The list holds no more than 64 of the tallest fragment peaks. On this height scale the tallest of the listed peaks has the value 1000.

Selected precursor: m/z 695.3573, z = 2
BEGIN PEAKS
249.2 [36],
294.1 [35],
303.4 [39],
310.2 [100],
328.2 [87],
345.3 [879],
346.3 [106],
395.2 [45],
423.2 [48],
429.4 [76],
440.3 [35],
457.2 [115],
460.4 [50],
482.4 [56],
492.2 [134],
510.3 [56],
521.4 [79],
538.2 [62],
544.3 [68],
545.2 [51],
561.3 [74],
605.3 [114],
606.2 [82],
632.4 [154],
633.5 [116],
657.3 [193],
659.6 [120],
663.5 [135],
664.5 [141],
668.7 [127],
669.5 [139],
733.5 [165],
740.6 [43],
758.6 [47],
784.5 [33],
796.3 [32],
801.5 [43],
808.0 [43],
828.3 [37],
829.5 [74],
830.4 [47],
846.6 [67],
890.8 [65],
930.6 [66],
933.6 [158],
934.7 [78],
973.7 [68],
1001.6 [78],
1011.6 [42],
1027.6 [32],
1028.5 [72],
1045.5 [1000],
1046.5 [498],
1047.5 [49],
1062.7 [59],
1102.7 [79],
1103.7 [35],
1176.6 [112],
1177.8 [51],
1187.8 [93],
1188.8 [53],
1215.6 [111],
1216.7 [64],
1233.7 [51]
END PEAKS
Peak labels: [(345.3, "y3 +GLR"), (460.4, "y4 +D"), (561.3, "y5 +T"), (632.4, "y6 +A"), (733.5, "y7 +T"), (846.6, "y8 +L"), (933.6, "y9 +S"), (1233.7, "y11 +NE[Carbamidomethyl]"), (457.2, "b3 +RNE[Carbamidomethyl]"), (657.3, "b5 +SL"), (758.6, "b6 +T"), (930.6, "b8 +AT"), (1045.5, "b9 +D"), (1215.6, "b11 +GL"), (328.2, "y3-NH3"), (440.3, "b3-NH3"), (1027.6, "b9-H2O"), (1028.5, "b9-NH3"), (429.4, "a3"), (801.5, "a7"), (934.7, "y9 iso1"), (1046.5, "b9 iso1")]
Possible sequences:
* RNE[Carbamidomethyl]SLTATDGLR 35%
* [Carbamidomethyl]-RNESLTATDGLR 30%
Same sequence; the site is what is uncertain.
Measured neutral mass: 1388.700 Da

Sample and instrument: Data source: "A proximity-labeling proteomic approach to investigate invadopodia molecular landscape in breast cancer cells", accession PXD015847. The sample analysed here came from Homo sapiens. BioID proximity biotinylation was used to map the in-cell neighbours of the invadopodia protein Tks5 in MDA-MB-231 breast cancer cells seeded on gelatin. Biotinylated proteins captured from cells expressing full-length Tks5-BirA*, PX-domain-deleted Tks5-BirA* (short form, not localized to invadopodia) or BirA* alone were compared by label-free quantification, with biological duplicates each injected three times. The sample: strain: MDA-MB-231; material: cells; extract: avidin pulldown of biotinylated proteins. The peptides come from proteins digested with trypsin. MS/MS acquired on LTQ Orbitrap Velos. Low-resolution MS/MS; allow 0.5 m/z on fragment masses.